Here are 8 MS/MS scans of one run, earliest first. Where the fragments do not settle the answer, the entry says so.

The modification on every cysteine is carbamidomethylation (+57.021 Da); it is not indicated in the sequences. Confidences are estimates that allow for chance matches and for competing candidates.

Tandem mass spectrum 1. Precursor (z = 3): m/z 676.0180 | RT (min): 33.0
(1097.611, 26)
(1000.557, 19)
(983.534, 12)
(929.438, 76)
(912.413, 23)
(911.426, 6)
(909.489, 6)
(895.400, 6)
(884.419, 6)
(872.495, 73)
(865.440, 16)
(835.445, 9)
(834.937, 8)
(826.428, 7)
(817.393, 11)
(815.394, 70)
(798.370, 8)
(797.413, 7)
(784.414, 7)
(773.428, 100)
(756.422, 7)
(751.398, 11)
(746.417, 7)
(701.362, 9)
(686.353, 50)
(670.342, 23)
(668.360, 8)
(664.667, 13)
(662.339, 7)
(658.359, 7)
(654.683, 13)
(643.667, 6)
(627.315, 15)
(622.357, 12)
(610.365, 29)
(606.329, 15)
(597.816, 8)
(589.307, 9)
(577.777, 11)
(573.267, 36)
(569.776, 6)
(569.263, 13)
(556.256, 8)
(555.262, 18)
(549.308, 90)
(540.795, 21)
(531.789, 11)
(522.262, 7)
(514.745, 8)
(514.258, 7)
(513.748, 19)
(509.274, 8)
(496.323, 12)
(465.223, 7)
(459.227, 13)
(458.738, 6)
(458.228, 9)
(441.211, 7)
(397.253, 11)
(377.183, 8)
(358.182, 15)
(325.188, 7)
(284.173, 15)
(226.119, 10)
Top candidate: M[Oxidation]PLTNLENPQVYNVIHK
Probability correct: 70%
Also possible: PM[Oxidation]LTNLENPQVYNVIHK - 25%
These differ by one swap of neighbours.
Peak identities for the leading candidate:
(1097.611, 26) y9
(1000.557, 19) y8
(983.534, 12) y8-NH3
(929.438, 76) b8
(912.413, 23) b8-NH3
(911.426, 6) b8-H2O
(909.489, 6) unknown
(895.400, 6) unknown
(884.419, 6) unknown
(872.495, 73) y7
(865.440, 16) b8-CH4SO
(835.445, 9) y14²⁺ 13C
(834.937, 8) y14²⁺
(826.428, 7) y14-NH3²⁺
(817.393, 11) unknown
(815.394, 70) b7
(798.370, 8) b7-NH3
(797.413, 7) unknown
(784.414, 7) y13²⁺
(773.428, 100) y6
(756.422, 7) unknown
(751.398, 11) b7-CH4SO
(746.417, 7) unknown
(701.362, 9) internal PQVYNV
(686.353, 50) b6
(670.342, 23) p-NH3³⁺
(668.360, 8) internal PLTNLE
(664.667, 13) unknown
(662.339, 7) y11-NH3²⁺
(658.359, 7) a6
(654.683, 13) p-CH4SO³⁺
(643.667, 6) unknown
(627.315, 15) unknown
(622.357, 12) b6-CH4SO
(610.365, 29) y5
(606.329, 15) y10²⁺
(597.816, 8) y10-NH3²⁺
(589.307, 9) unknown
(577.777, 11) unknown
(573.267, 36) b5
(569.776, 6) unknown
(569.263, 13) unknown
(556.256, 8) unknown
(555.262, 18) b5-H2O
(549.308, 90) y9²⁺
(540.795, 21) y9-NH3²⁺
(531.789, 11) unknown
(522.262, 7) unknown
(514.745, 8) unknown
(514.258, 7) unknown
(513.748, 19) unknown
(509.274, 8) b5-CH4SO
(496.323, 12) y4
(465.223, 7) unknown
(459.227, 13) b4
(458.738, 6) unknown
(458.228, 9) unknown
(441.211, 7) b4-H2O
(397.253, 11) y3
(377.183, 8) internal VYN
(358.182, 15) b3
(325.188, 7) internal PQV
(284.173, 15) y2
(226.119, 10) internal PQ

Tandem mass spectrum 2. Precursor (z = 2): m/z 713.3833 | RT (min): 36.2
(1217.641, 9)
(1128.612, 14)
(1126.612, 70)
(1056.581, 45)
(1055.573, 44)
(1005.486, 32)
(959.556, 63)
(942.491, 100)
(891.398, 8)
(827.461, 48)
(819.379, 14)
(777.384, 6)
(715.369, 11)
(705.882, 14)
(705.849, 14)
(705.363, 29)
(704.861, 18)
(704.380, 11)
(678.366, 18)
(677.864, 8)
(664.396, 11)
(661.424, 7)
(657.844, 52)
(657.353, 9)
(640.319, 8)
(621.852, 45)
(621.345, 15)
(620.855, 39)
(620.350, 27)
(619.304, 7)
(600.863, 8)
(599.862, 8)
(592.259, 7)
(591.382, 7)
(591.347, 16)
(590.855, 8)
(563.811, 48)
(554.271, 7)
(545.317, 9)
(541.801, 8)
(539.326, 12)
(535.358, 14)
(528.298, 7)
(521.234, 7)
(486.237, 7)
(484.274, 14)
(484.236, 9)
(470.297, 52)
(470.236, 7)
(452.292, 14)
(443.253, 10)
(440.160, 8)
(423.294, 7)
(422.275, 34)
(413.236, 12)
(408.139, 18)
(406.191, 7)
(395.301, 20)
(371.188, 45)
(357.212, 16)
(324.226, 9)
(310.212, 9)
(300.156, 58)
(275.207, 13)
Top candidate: ADIALDYEIFKK
Probability correct: 99%
Also possible: none
Peak identities:
(1217.641, 9) unknown
(1128.612, 14) unknown
(1126.612, 70) y9
(1056.581, 45) y8 13C
(1055.573, 44) y8
(1005.486, 32) unknown
(959.556, 63) unknown
(942.491, 100) y7
(891.398, 8) b8
(827.461, 48) y6
(819.379, 14) unknown
(777.384, 6) unknown
(715.369, 11) unknown
(705.882, 14) unknown
(705.849, 14) unknown
(705.363, 29) p-NH3²⁺ 13C
(704.861, 18) p-NH3²⁺
(704.380, 11) p-H2O²⁺
(678.366, 18) unknown
(677.864, 8) y11²⁺
(664.396, 11) y5
(661.424, 7) unknown
(657.844, 52) unknown
(657.353, 9) unknown
(640.319, 8) unknown
(621.852, 45) unknown
(621.345, 15) unknown
(620.855, 39) y10²⁺ 13C
(620.350, 27) y10²⁺
(619.304, 7) unknown
(600.863, 8) unknown
(599.862, 8) unknown
(592.259, 7) unknown
(591.382, 7) unknown
(591.347, 16) unknown
(590.855, 8) unknown
(563.811, 48) y9²⁺
(554.271, 7) unknown
(545.317, 9) unknown
(541.801, 8) unknown
(539.326, 12) unknown
(535.358, 14) y4
(528.298, 7) unknown
(521.234, 7) unknown
(486.237, 7) unknown
(484.274, 14) b5
(484.236, 9) unknown
(470.297, 52) unknown
(470.236, 7) unknown
(452.292, 14) unknown
(443.253, 10) unknown
(440.160, 8) unknown
(423.294, 7) unknown
(422.275, 34) y3
(413.236, 12) internal DIAL
(408.139, 18) internal DYE
(406.191, 7) unknown
(395.301, 20) unknown
(371.188, 45) b4
(357.212, 16) unknown
(324.226, 9) unknown
(310.212, 9) unknown
(300.156, 58) b3
(275.207, 13) y2

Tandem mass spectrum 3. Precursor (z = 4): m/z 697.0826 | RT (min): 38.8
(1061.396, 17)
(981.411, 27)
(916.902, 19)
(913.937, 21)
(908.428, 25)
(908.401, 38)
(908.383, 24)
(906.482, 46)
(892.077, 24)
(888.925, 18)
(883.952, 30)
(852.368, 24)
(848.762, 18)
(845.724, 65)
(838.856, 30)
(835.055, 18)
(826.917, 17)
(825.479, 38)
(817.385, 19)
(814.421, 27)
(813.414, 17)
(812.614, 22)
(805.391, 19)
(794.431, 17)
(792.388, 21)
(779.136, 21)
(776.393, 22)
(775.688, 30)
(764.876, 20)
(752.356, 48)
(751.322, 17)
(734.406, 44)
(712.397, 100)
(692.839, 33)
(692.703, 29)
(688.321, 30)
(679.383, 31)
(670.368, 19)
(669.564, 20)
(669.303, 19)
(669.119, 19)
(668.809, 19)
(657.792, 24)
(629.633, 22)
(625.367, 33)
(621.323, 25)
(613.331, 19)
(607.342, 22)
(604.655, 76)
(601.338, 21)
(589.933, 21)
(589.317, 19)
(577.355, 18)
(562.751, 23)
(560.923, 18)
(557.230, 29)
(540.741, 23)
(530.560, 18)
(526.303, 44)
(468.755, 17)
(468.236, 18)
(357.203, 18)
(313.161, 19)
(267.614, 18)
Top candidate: IHSGDEIMM[Oxidation]DLKDDSQELSVEIHK
Probability correct: 50%
Also possible: IHSGDEIM[Oxidation]MDLKDDSQELSVEIHK - 35%
The doubt is over which residue is modified.
Peak identities for the leading candidate:
(1061.396, 17) unknown
(981.411, 27) unknown
(916.902, 19) unknown
(913.937, 21) unknown
(908.428, 25) unknown
(908.401, 38) unknown
(908.383, 24) unknown
(906.482, 46) unknown
(892.077, 24) unknown
(888.925, 18) unknown
(883.952, 30) unknown
(852.368, 24) b15²⁺
(848.762, 18) unknown
(845.724, 65) y22³⁺
(838.856, 30) unknown
(835.055, 18) unknown
(826.917, 17) unknown
(825.479, 38) y7
(817.385, 19) unknown
(814.421, 27) unknown
(813.414, 17) unknown
(812.614, 22) unknown
(805.391, 19) unknown
(794.431, 17) unknown
(792.388, 21) unknown
(779.136, 21) unknown
(776.393, 22) unknown
(775.688, 30) unknown
(764.876, 20) unknown
(752.356, 48) b7
(751.322, 17) unknown
(734.406, 44) unknown
(712.397, 100) y6
(692.839, 33) unknown
(692.703, 29) unknown
(688.321, 30) unknown
(679.383, 31) unknown
(670.368, 19) unknown
(669.564, 20) unknown
(669.303, 19) unknown
(669.119, 19) unknown
(668.809, 19) y23⁴⁺
(657.792, 24) unknown
(629.633, 22) unknown
(625.367, 33) y5
(621.323, 25) unknown
(613.331, 19) unknown
(607.342, 22) unknown
(604.655, 76) unknown
(601.338, 21) unknown
(589.933, 21) unknown
(589.317, 19) unknown
(577.355, 18) unknown
(562.751, 23) unknown
(560.923, 18) unknown
(557.230, 29) unknown
(540.741, 23) unknown
(530.560, 18) unknown
(526.303, 44) y4
(468.755, 17) y8-H2O²⁺
(468.236, 18) unknown
(357.203, 18) unknown
(313.161, 19) unknown
(267.614, 18) unknown

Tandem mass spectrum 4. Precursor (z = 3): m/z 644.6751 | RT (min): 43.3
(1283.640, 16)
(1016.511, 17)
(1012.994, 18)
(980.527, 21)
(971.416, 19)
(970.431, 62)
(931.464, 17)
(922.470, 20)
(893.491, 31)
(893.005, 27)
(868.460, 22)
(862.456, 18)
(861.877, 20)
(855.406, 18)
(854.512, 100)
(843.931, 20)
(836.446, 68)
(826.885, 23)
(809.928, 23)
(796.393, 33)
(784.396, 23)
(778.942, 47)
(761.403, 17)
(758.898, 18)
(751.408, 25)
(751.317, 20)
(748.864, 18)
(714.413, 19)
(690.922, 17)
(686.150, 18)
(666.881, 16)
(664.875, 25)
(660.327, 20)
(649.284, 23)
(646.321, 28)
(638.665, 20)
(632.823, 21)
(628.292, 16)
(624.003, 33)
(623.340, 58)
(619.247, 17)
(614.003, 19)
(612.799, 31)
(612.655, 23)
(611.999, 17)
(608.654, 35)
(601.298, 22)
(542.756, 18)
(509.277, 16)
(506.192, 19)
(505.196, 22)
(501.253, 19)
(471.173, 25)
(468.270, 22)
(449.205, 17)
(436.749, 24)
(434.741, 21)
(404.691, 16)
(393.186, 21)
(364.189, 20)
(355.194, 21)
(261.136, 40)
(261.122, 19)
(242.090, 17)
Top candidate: M[Oxidation]LDEVSLFLHLVEDKK
Probability correct: 90%
Also possible: none
Peak identities:
(1283.640, 16) unknown
(1016.511, 17) unknown
(1012.994, 18) unknown
(980.527, 21) unknown
(971.416, 19) unknown
(970.431, 62) unknown
(931.464, 17) unknown
(922.470, 20) unknown
(893.491, 31) unknown
(893.005, 27) y15²⁺
(868.460, 22) unknown
(862.456, 18) unknown
(861.877, 20) unknown
(855.406, 18) unknown
(854.512, 100) unknown
(843.931, 20) unknown
(836.446, 68) y14²⁺
(826.885, 23) unknown
(809.928, 23) unknown
(796.393, 33) unknown
(784.396, 23) unknown
(778.942, 47) y13²⁺
(761.403, 17) unknown
(758.898, 18) unknown
(751.408, 25) unknown
(751.317, 20) unknown
(748.864, 18) unknown
(714.413, 19) y12²⁺
(690.922, 17) unknown
(686.150, 18) unknown
(666.881, 16) unknown
(664.875, 25) y11²⁺
(660.327, 20) unknown
(649.284, 23) unknown
(646.321, 28) unknown
(638.665, 20) p-H2O³⁺
(632.823, 21) unknown
(628.292, 16) unknown
(624.003, 33) unknown
(623.340, 58) p-CH4SO³⁺
(619.247, 17) unknown
(614.003, 19) unknown
(612.799, 31) unknown
(612.655, 23) unknown
(611.999, 17) unknown
(608.654, 35) unknown
(601.298, 22) b10²⁺
(542.756, 18) unknown
(509.277, 16) unknown
(506.192, 19) unknown
(505.196, 22) b4
(501.253, 19) unknown
(471.173, 25) unknown
(468.270, 22) unknown
(449.205, 17) unknown
(436.749, 24) unknown
(434.741, 21) y7²⁺
(404.691, 16) unknown
(393.186, 21) unknown
(364.189, 20) unknown
(355.194, 21) unknown
(261.136, 40) unknown
(261.122, 19) b2
(242.090, 17) unknown

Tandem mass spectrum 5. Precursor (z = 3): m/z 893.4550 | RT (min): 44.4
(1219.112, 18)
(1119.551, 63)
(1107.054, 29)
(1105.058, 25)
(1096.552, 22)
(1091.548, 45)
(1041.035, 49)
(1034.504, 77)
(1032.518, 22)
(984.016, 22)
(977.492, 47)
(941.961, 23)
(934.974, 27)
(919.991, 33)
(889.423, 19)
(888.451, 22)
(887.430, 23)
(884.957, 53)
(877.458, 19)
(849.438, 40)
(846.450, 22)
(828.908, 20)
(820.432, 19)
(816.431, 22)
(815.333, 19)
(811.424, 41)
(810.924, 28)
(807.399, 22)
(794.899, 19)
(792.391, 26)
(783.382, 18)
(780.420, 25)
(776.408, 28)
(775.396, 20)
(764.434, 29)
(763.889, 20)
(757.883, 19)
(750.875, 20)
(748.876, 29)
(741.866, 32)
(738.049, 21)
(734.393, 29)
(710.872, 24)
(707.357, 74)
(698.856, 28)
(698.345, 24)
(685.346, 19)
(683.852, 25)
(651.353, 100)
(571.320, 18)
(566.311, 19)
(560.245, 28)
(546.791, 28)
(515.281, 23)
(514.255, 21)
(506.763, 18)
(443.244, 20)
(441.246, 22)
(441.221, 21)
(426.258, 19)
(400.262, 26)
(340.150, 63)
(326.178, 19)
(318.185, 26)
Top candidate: AIANAGIDAETLDYIIFAHNFGDVK
Probability correct: 60%
Also possible: none
Peak identities:
(1219.112, 18) unknown
(1119.551, 63) y20²⁺
(1107.054, 29) unknown
(1105.058, 25) unknown
(1096.552, 22) unknown
(1091.548, 45) unknown
(1041.035, 49) unknown
(1034.504, 77) y9
(1032.518, 22) unknown
(984.016, 22) unknown
(977.492, 47) unknown
(941.961, 23) unknown
(934.974, 27) unknown
(919.991, 33) unknown
(889.423, 19) unknown
(888.451, 22) unknown
(887.430, 23) y8
(884.957, 53) unknown
(877.458, 19) unknown
(849.438, 40) unknown
(846.450, 22) unknown
(828.908, 20) unknown
(820.432, 19) unknown
(816.431, 22) unknown
(815.333, 19) unknown
(811.424, 41) unknown
(810.924, 28) unknown
(807.399, 22) unknown
(794.899, 19) unknown
(792.391, 26) unknown
(783.382, 18) unknown
(780.420, 25) unknown
(776.408, 28) unknown
(775.396, 20) unknown
(764.434, 29) unknown
(763.889, 20) unknown
(757.883, 19) unknown
(750.875, 20) unknown
(748.876, 29) unknown
(741.866, 32) unknown
(738.049, 21) unknown
(734.393, 29) unknown
(710.872, 24) unknown
(707.357, 74) unknown
(698.856, 28) unknown
(698.345, 24) unknown
(685.346, 19) unknown
(683.852, 25) unknown
(651.353, 100) unknown
(571.320, 18) unknown
(566.311, 19) unknown
(560.245, 28) unknown
(546.791, 28) unknown
(515.281, 23) unknown
(514.255, 21) unknown
(506.763, 18) unknown
(443.244, 20) unknown
(441.246, 22) b5
(441.221, 21) unknown
(426.258, 19) unknown
(400.262, 26) unknown
(340.150, 63) unknown
(326.178, 19) unknown
(318.185, 26) unknown

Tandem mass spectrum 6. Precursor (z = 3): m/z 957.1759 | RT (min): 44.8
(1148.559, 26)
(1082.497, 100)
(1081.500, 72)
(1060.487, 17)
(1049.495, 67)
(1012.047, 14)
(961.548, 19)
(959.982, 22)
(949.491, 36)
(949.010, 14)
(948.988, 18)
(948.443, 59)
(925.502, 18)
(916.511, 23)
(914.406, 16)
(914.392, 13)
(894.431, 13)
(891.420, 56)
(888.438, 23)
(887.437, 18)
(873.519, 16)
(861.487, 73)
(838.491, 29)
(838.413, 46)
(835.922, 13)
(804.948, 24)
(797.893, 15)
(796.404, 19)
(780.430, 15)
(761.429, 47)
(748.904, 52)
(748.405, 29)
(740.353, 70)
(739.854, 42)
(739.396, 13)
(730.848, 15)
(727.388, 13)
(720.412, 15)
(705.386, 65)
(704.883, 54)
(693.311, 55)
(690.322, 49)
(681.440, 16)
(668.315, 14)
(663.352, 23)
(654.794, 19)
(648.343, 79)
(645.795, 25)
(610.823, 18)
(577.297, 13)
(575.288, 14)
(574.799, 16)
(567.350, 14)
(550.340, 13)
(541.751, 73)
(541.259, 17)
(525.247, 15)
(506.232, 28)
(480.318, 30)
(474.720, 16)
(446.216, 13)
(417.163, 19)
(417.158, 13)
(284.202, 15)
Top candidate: TVPVGILGTAEDATLGLIVTGPNVESAM[Oxidation]K
Probability correct: 60%
Also possible: none
Peak identities:
(1148.559, 26) y11
(1082.497, 100) unknown
(1081.500, 72) unknown
(1060.487, 17) unknown
(1049.495, 67) y10
(1012.047, 14) unknown
(961.548, 19) unknown
(959.982, 22) unknown
(949.491, 36) unknown
(949.010, 14) unknown
(948.988, 18) unknown
(948.443, 59) y9
(925.502, 18) unknown
(916.511, 23) unknown
(914.406, 16) unknown
(914.392, 13) unknown
(894.431, 13) unknown
(891.420, 56) y8
(888.438, 23) unknown
(887.437, 18) unknown
(873.519, 16) unknown
(861.487, 73) unknown
(838.491, 29) b9
(838.413, 46) unknown
(835.922, 13) unknown
(804.948, 24) unknown
(797.893, 15) unknown
(796.404, 19) unknown
(780.430, 15) unknown
(761.429, 47) unknown
(748.904, 52) unknown
(748.405, 29) unknown
(740.353, 70) unknown
(739.854, 42) unknown
(739.396, 13) unknown
(730.848, 15) unknown
(727.388, 13) unknown
(720.412, 15) unknown
(705.386, 65) unknown
(704.883, 54) unknown
(693.311, 55) unknown
(690.322, 49) unknown
(681.440, 16) unknown
(668.315, 14) unknown
(663.352, 23) unknown
(654.794, 19) unknown
(648.343, 79) unknown
(645.795, 25) unknown
(610.823, 18) unknown
(577.297, 13) unknown
(575.288, 14) unknown
(574.799, 16) unknown
(567.350, 14) b6
(550.340, 13) unknown
(541.751, 73) unknown
(541.259, 17) unknown
(525.247, 15) y10²⁺
(506.232, 28) unknown
(480.318, 30) unknown
(474.720, 16) y9²⁺
(446.216, 13) y8²⁺
(417.163, 19) unknown
(417.158, 13) unknown
(284.202, 15) unknown

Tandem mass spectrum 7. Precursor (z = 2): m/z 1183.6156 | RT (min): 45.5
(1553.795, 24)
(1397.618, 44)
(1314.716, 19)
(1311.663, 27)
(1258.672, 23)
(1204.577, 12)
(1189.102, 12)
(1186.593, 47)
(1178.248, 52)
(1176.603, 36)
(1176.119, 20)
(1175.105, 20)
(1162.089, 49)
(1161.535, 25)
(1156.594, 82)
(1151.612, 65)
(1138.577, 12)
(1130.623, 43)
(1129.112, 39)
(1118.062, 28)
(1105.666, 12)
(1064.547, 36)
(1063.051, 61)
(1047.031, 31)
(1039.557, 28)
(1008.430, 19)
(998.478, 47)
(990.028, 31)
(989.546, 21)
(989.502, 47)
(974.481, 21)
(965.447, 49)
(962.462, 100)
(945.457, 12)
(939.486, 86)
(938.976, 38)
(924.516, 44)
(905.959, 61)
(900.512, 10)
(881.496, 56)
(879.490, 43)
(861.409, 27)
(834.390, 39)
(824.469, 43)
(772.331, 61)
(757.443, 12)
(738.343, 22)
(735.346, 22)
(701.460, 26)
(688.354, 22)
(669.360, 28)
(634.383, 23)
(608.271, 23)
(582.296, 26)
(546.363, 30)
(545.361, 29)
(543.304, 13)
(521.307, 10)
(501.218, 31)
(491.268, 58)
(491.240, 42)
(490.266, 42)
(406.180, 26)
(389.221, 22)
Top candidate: IQFTPDLM[Oxidation]PSDILGTSIFNLK
Probability correct: 90%
Also possible: none
Peak identities:
(1553.795, 24) unknown
(1397.618, 44) unknown
(1314.716, 19) unknown
(1311.663, 27) unknown
(1258.672, 23) unknown
(1204.577, 12) unknown
(1189.102, 12) unknown
(1186.593, 47) unknown
(1178.248, 52) unknown
(1176.603, 36) unknown
(1176.119, 20) unknown
(1175.105, 20) p-NH3²⁺
(1162.089, 49) unknown
(1161.535, 25) unknown
(1156.594, 82) unknown
(1151.612, 65) p-CH4SO²⁺
(1138.577, 12) unknown
(1130.623, 43) unknown
(1129.112, 39) unknown
(1118.062, 28) y20-H2O²⁺
(1105.666, 12) y10
(1064.547, 36) unknown
(1063.051, 61) y19²⁺
(1047.031, 31) unknown
(1039.557, 28) unknown
(1008.430, 19) unknown
(998.478, 47) unknown
(990.028, 31) unknown
(989.546, 21) unknown
(989.502, 47) y18²⁺
(974.481, 21) unknown
(965.447, 49) unknown
(962.462, 100) b8
(945.457, 12) b8-NH3
(939.486, 86) unknown
(938.976, 38) y17²⁺
(924.516, 44) unknown
(905.959, 61) unknown
(900.512, 10) unknown
(881.496, 56) unknown
(879.490, 43) y8
(861.409, 27) unknown
(834.390, 39) unknown
(824.469, 43) unknown
(772.331, 61) unknown
(757.443, 12) unknown
(738.343, 22) unknown
(735.346, 22) unknown
(701.460, 26) unknown
(688.354, 22) unknown
(669.360, 28) unknown
(634.383, 23) y5
(608.271, 23) unknown
(582.296, 26) unknown
(546.363, 30) unknown
(545.361, 29) unknown
(543.304, 13) unknown
(521.307, 10) y4
(501.218, 31) unknown
(491.268, 58) unknown
(491.240, 42) unknown
(490.266, 42) b4
(406.180, 26) unknown
(389.221, 22) b3

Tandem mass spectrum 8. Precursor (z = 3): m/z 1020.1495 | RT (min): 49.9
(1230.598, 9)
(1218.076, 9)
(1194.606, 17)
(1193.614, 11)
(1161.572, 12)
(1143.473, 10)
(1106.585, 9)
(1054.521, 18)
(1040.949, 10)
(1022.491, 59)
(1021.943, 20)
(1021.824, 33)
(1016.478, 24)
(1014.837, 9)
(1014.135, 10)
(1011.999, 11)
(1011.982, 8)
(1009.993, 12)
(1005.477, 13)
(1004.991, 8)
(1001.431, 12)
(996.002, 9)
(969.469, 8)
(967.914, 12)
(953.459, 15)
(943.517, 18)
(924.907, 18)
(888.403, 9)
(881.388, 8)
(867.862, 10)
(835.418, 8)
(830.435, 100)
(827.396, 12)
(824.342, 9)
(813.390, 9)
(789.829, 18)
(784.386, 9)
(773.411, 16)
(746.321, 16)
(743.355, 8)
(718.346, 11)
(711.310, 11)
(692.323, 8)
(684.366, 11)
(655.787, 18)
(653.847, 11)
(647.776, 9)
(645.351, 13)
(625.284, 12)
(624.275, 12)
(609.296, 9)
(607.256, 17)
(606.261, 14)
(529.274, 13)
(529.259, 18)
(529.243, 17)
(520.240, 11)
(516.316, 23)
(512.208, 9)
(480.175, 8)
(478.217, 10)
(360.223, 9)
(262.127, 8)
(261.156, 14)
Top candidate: NFSFGASGGSETSVYSSSLSYLGQEGVVGGK
Probability correct: 90%
Also possible: none
Peak identities:
(1230.598, 9) unknown
(1218.076, 9) y25²⁺
(1194.606, 17) unknown
(1193.614, 11) y12
(1161.572, 12) unknown
(1143.473, 10) unknown
(1106.585, 9) y11
(1054.521, 18) unknown
(1040.949, 10) unknown
(1022.491, 59) unknown
(1021.943, 20) unknown
(1021.824, 33) unknown
(1016.478, 24) unknown
(1014.837, 9) unknown
(1014.135, 10) p-H2O³⁺
(1011.999, 11) unknown
(1011.982, 8) unknown
(1009.993, 12) unknown
(1005.477, 13) unknown
(1004.991, 8) unknown
(1001.431, 12) unknown
(996.002, 9) unknown
(969.469, 8) unknown
(967.914, 12) unknown
(953.459, 15) unknown
(943.517, 18) y10
(924.907, 18) unknown
(888.403, 9) unknown
(881.388, 8) unknown
(867.862, 10) unknown
(835.418, 8) unknown
(830.435, 100) y9
(827.396, 12) unknown
(824.342, 9) unknown
(813.390, 9) unknown
(789.829, 18) unknown
(784.386, 9) y16²⁺
(773.411, 16) y8
(746.321, 16) unknown
(743.355, 8) unknown
(718.346, 11) unknown
(711.310, 11) b7
(692.323, 8) unknown
(684.366, 11) unknown
(655.787, 18) unknown
(653.847, 11) y13²⁺
(647.776, 9) unknown
(645.351, 13) y7
(625.284, 12) unknown
(624.275, 12) b6
(609.296, 9) unknown
(607.256, 17) b6-NH3
(606.261, 14) b6-H2O
(529.274, 13) unknown
(529.259, 18) unknown
(529.243, 17) unknown
(520.240, 11) unknown
(516.316, 23) y6
(512.208, 9) unknown
(480.175, 8) unknown
(478.217, 10) b4-H2O
(360.223, 9) y4
(262.127, 8) unknown
(261.156, 14) y3

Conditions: Organism of origin: Flavobacterium sp. F52. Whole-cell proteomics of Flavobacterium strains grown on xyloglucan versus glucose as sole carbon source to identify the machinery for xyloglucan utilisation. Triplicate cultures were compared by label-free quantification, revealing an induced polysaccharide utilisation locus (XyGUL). Recorded for this sample: strain: DSM2064 (UW101); material: whole cells; medium: minimal A medium with xyloglucan. The protein sample was treated with trypsin for digestion. Spectra were acquired on Orbitrap Fusion.